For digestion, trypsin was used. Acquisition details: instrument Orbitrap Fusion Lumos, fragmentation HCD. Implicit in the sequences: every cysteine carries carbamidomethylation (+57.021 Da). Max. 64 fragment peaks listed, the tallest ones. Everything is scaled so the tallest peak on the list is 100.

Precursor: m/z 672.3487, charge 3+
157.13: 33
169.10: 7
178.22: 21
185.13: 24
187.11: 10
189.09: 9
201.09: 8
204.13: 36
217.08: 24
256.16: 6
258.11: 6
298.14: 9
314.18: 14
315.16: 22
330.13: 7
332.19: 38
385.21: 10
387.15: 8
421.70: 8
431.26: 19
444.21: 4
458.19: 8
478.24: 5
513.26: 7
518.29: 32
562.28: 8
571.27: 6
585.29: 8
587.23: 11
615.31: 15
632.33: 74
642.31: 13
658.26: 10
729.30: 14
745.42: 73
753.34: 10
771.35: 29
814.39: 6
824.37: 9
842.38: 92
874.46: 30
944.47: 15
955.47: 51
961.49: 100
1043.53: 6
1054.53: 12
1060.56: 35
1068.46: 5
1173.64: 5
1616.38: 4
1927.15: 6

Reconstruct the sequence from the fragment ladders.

The uncharged mass of the precursor at m/z 672.3487 (3+) is 2014.024 Da.

Stepping through the y ions from the C-terminus, beginning from water plus a proton (19.018):
y2 204.13: +185.11 = a gap that may be G + K (this step gives no order)
y3 332.19: +128.06 = Q
y4 431.26: +99.07 = V
y5 518.29: +87.03 = S
y6 632.33: +114.04 = N
y7 745.42: +113.09 = L/I
y8 874.46: +129.04 = E
y9 961.49: +87.03 = S
y10 1060.56: +99.07 = V
y11 1173.64: +113.08 = L/I
Going from the last y ion to the whole peptide (MH+): 841.39 = residues left unassigned

Take a proton (1.007) as the start and read the b series from the N-terminus:
b2 185.13: +184.12 = a gap that may be A + L/I (this step gives no order)
b3 256.16: +71.03 = A
b4 385.21: +129.05 = E
b5 513.26: +128.05 = Q
b6 642.31: +129.05 = E
b7 771.35: +129.04 = E
b8 842.38: +71.03 = A
b9 955.47: +113.09 = L/I
b10 1054.53: +99.06 = V

These steps get as far as [184.12]AEQEEALVSELNSVQ[185.11], leaving the gaps open. Mass does not tell L from I, so L stands for either.

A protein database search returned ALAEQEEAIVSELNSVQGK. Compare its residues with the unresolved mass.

AL weighs 184.121, for the gap of 184.12.
GK weighs 185.116, for the gap of 185.11.
Calculated mass 2014.022 Da; observed 2014.024 Da.

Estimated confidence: 0.99
Peak assignments:
y9	961.49
b8	842.38
y6	632.33
y7	745.42
b9	955.47
y3	332.19
y2	204.13
y10	1060.56
a2	157.13
y5	518.29
y8	874.46
b7	771.35
internal SE	217.08
b2	185.13
y3-NH3	315.16
y4	431.26
y6-NH3	615.31
y9-NH3	944.47
y3-H2O	314.18
b6	642.31
b10	1054.53
y2-NH3	187.11
b7-H2O	753.34
b4	385.21
b8-H2O	824.37
internal SE-CO	189.09
internal AEQE	458.19
internal AE	201.09
internal EQE	387.15
internal EEA	330.13
b5	513.26
a8	814.39
b3	256.16
internal EQ	258.11
y10-NH3	1043.53
y11	1173.64